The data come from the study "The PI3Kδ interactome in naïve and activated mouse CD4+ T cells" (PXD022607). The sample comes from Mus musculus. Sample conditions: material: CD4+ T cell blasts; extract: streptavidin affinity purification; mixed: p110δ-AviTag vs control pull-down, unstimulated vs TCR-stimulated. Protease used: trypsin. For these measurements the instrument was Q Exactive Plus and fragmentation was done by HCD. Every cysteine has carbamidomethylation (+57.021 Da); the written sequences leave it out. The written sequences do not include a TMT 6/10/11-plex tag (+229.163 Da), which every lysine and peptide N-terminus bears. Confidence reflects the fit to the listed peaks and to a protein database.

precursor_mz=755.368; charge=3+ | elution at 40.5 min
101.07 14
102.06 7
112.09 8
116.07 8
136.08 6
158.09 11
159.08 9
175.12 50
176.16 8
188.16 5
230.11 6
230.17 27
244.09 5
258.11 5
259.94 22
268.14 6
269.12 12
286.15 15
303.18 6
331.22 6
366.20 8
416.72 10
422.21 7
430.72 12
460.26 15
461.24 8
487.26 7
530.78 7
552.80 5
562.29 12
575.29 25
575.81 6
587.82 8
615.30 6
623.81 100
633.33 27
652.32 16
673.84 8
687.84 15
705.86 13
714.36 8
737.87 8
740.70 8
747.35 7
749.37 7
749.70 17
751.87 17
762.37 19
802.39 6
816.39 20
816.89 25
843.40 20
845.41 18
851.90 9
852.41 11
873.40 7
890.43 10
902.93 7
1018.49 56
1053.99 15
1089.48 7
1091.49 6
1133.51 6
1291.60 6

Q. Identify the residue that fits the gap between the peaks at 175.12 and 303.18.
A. Gap 128.06: glutamine (Q), residue mass 128.06.

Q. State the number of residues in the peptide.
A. 19 residues.

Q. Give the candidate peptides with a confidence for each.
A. TEDRELSADGAQEATGTQR (firm)

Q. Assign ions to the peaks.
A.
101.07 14 Imm-Q
102.06 7 Imm-E
112.09 8 Imm-R-NH3
116.07 8 none
136.08 6 none
158.09 11 y1-NH3
159.08 9 internal SA
175.12 50 y1
176.16 8 none
188.16 5 none
230.11 6 internal TQ
230.17 27 whole tag
244.09 5 internal ADG
258.11 5 internal QE
259.94 22 none
268.14 6 none
269.12 12 none
286.15 15 y2-NH3
303.18 6 y2
331.22 6 b1
366.20 8 b4++
416.72 10 none
422.21 7 b5-NH3++
430.72 12 b5++
460.26 15 b2
461.24 8 y4
487.26 7 b6++
530.78 7 b7++
552.80 5 none
562.29 12 y5
575.29 25 b3
575.81 6 none
587.82 8 none
615.30 6 none
623.81 100 b9++
633.33 27 y6
652.32 16 b10++
673.84 8 none
687.84 15 b11++
705.86 13 none
714.36 8 b4-NH3
737.87 8 none
740.70 8 none
747.35 7 none
749.37 7 precursor-H2O+++
749.70 17 precursor-NH3+++
751.87 17 b12++
762.37 19 y7
802.39 6 none
816.39 20 b13++
816.89 25 b13++ isotope
843.40 20 b5-NH3
845.41 18 y16++
851.90 9 b14++
852.41 11 b14++ isotope
873.40 7 y8-NH3
890.43 10 y8
902.93 7 y17++
1018.49 56 y10
1053.99 15 none
1089.48 7 none
1091.49 6 none
1133.51 6 y11
1291.60 6 y13

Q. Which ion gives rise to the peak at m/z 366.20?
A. The ion b4++ accounts for m/z 366.20: the first 4 residues (TEDR), charge 2+.